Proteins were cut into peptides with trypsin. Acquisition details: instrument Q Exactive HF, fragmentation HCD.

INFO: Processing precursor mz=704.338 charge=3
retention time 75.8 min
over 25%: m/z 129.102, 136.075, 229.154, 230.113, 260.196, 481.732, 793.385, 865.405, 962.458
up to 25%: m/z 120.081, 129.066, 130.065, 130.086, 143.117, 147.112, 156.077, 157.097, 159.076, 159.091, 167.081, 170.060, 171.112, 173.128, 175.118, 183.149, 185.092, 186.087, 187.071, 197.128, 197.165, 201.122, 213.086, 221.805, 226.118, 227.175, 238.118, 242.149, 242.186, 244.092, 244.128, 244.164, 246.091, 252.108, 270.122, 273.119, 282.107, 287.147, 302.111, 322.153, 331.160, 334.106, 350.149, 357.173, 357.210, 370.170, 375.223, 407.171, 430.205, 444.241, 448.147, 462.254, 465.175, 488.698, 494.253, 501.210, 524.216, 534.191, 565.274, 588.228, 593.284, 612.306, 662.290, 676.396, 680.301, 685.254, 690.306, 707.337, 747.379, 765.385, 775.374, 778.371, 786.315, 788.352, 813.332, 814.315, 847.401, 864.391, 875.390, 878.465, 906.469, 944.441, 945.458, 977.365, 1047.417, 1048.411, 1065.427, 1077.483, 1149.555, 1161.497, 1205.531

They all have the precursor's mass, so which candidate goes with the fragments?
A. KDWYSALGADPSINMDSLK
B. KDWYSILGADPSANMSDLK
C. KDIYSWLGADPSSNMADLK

KDWYSILGADPSANMSDLK (B).

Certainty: confident
What each peak is: 147.112 = y1, 260.196 = y2, 375.223 = y3, 462.254 = y4, 707.337 = y6, 778.371 = y7, 865.405 = y8, 962.458 = y9, 481.732 = y9^2, 1077.483 = y10, 1205.531 = y12, 244.128 = b2, 430.205 = b3, 680.301 = b5, 793.385 = b6, 906.469 = b7, 1149.555 = b10, 129.102 = y1-18, 130.086 = y1-17, 242.186 = y2-18, 357.210 = y3-18, 444.241 = y4-18, 690.306 = y6-17, 847.401 = y8-18, 944.441 = y9-18, 226.118 = b2-18, 662.290 = b5-18, 775.374 = b6-18, 765.385 = a6, 129.066 = internal-GA, 143.117 = internal-LG-28, 157.097 = internal-PS-28, 159.076 = internal-SA, 167.081 = internal-PS-18, 171.112 = internal-LG, 173.128 = internal-SI-28, 185.092 = internal-PS, 186.087 = internal-AN, 187.071 = internal-AD, 201.122 = internal-SI, 213.086 = internal-DP, 227.175 = internal-IL, 242.149 = internal-LGA, 244.092 = internal-GAD, 246.091 = internal-NM, 273.119 = internal-SAN, 302.111 = internal-DW, 322.153 = internal-WY-28, 334.106 = internal-MSD, 350.149 = internal-WY, 357.173 = internal-LGAD, 370.170 = internal-PSAN, 448.147 = internal-NMSD, 465.175 = internal-DWY, 501.210 = internal-PSANM, 136.075 = immonium Y, 159.091 = immonium W